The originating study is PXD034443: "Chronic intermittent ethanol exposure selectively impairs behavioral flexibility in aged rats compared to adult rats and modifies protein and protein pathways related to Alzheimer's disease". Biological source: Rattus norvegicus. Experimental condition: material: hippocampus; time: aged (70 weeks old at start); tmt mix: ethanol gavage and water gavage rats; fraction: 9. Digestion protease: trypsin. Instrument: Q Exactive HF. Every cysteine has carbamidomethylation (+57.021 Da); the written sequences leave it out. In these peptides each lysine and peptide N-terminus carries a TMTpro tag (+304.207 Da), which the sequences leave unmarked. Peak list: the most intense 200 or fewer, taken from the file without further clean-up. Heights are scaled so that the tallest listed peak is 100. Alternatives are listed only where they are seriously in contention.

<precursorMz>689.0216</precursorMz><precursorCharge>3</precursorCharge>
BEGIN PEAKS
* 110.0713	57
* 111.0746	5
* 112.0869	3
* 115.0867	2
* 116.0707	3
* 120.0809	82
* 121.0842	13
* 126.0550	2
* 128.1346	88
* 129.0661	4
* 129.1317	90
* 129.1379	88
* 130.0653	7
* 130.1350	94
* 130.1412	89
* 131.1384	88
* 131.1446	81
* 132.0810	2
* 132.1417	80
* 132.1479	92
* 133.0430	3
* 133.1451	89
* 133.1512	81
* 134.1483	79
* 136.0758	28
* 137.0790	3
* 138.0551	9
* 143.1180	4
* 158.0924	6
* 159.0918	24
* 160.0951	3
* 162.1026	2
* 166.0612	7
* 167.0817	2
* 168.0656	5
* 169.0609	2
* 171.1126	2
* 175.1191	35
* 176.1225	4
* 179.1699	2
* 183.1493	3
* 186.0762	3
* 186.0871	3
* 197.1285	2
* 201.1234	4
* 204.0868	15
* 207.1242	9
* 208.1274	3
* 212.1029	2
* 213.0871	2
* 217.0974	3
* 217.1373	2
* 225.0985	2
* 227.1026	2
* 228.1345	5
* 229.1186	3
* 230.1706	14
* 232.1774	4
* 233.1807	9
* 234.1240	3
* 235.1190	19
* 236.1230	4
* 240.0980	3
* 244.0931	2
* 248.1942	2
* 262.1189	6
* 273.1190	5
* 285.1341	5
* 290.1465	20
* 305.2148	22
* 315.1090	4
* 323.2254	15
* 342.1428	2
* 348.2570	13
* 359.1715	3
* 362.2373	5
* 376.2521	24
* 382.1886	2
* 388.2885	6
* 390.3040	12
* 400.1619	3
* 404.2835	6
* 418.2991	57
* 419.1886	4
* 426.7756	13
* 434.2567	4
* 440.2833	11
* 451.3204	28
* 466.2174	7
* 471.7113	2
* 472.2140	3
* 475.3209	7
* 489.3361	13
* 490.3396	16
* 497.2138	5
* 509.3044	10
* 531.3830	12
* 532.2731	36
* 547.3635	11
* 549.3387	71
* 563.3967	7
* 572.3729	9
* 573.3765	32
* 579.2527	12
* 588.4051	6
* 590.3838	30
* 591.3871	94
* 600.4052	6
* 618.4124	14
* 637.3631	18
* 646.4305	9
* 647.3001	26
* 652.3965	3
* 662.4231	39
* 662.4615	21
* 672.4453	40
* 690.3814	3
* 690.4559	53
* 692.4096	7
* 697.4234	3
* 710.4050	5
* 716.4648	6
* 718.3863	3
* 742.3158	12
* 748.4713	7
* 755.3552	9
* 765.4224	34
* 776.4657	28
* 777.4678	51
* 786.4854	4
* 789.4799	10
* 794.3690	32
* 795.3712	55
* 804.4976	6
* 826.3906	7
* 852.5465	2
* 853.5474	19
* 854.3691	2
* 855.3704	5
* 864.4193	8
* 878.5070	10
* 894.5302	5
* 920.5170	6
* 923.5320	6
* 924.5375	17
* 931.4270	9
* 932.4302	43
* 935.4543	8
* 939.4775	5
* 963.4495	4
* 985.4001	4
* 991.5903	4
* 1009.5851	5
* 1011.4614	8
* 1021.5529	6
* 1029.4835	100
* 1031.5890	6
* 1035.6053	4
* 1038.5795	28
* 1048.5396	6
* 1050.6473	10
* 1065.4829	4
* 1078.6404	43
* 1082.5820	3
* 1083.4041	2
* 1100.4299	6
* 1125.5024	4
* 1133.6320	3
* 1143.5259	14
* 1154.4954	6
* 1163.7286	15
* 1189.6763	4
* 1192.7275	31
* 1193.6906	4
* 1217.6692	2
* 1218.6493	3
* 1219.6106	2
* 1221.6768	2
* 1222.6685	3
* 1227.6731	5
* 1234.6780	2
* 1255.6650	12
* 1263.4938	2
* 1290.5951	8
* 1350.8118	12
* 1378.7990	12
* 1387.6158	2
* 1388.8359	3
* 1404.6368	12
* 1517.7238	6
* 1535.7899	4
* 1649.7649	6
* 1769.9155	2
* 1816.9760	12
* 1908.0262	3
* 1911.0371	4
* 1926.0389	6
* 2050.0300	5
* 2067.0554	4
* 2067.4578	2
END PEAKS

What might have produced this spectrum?
IMINFNPHFDLEDR
Probability: 0.99

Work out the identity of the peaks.
110.0713: imm(H), 111.0746: imm(H) 13C, 112.0869: imm(R-NH3), 120.0809: imm(F), 121.0842: imm(F) 13C, 128.1346: tag reporter, 129.1317: tag reporter, 129.1379: tag reporter, 130.1350: tag reporter, 130.1412: tag reporter, 131.1384: tag reporter, 131.1446: tag reporter, 132.1417: tag reporter, 132.1479: tag reporter, 133.1451: tag reporter, 133.1512: tag reporter, 134.1483: tag reporter, 158.0924: y1-NH3, 175.1191: y1, 176.1225: y1 13C, 273.1190: y2-NH3, 290.1465: y2, 305.2148: tag ion, 359.1715: internal FNP, 382.1886: internal PHF, 390.3040: a1, 400.1619: internal HFD, 418.2991: b1, 419.1886: y3, 466.2174: y7++, 497.2138: internal PHFD, 532.2731: y4, 549.3387: b2, 647.3001: y5, 662.4231: b3, 748.4713: a4, 776.4657: b4, 794.3690: y6, 923.5320: b5, 931.4270: y7, 1011.4614: y8-NH3, 1125.5024: y9-NH3

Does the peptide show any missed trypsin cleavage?
None present.

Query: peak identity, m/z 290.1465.
m/z 290.1465 is y2: the last 2 residues (DR), charge 1+.

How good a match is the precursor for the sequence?
+0.3 ppm, based on a calculated m/z of 689.0214.